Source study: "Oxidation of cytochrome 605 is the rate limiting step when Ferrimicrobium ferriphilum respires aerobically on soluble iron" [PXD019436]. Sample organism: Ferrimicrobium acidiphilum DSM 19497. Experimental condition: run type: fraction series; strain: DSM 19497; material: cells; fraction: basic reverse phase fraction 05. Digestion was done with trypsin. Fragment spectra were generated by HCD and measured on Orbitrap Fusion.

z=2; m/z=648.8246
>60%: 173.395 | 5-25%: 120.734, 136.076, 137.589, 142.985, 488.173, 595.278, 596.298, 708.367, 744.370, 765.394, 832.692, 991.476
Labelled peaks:
- b6, 595.278
- b7 +I, 708.367
- b8 +G, 765.394
- b10 +PE, 991.476
Likeliest peptide: IGSHAEIGPESSL (probable)
Mods: none | Molecular formula: C55H89N15O21 | Calculated monoisotopic mass: 1295.6357 Da | Precursor error: -0.8 ppm | Explained intensity: 22% | Bond coverage: 4 of 12 | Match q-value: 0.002 | Precursor neutral mass: 1295.635 Da | Order taken from the database: I1-E6, P9-E10, S11-L13